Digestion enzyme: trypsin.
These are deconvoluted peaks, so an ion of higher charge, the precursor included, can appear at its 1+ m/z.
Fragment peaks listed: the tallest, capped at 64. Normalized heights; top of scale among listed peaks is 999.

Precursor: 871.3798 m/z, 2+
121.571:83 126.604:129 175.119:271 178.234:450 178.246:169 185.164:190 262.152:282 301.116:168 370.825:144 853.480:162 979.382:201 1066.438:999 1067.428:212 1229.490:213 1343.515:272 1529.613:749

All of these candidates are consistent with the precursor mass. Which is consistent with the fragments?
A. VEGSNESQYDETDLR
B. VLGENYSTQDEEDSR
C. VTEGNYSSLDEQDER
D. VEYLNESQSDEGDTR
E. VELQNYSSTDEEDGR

It's B: VLGENYSTQDEEDSR. Counting the matched b and y ions gives 1 for A, 7 for B, 1 for C, 1 for D and 1 for E.

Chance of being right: 99%
What each peak is: 175.119 [y1], 185.164 [a2], 262.152 [y2], 301.116 [int. GEN], 979.382 [y8], 1066.438 [y9], 1229.490 [y10], 1343.515 [y11], 1529.613 [y13]